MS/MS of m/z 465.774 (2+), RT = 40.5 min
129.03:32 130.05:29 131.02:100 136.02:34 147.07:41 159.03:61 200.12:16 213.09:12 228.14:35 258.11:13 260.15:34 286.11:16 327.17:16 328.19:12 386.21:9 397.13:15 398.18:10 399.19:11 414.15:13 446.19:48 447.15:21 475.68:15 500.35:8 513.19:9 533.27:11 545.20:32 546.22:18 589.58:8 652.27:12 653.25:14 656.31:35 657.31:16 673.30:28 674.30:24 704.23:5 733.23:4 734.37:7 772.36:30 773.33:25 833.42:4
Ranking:
  SAVQVWLK 99%
PTMs: none
Molecular formula: C44H71N11O11
Theoretical neutral mass: 929.5335 Da
Matched intensity: 49%
Labelled peaks: 129.03 [y1-H2O]; 131.02 [a2]; 147.07 [y1]; 258.11 [b3]; 260.15 [y2]; 386.21 [b4]; 446.19 [y3]; 545.20 [y4]; 653.25 [b6-H2O]; 656.31 [y5-NH3]; 657.31 [y5-NH3 M+1]; 673.30 [y5]; 772.36 [y6]

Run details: Derived from Xenopus laevis. Experimental condition: material: egg extract; extract: biotinylated H3.3 N-terminal tail peptide pull-down, streptavidin beads. The proteins had been digested by trypsin. Acquired on Orbitrap Fusion with HCD. Fragment m/z values are accurate only to about 0.5.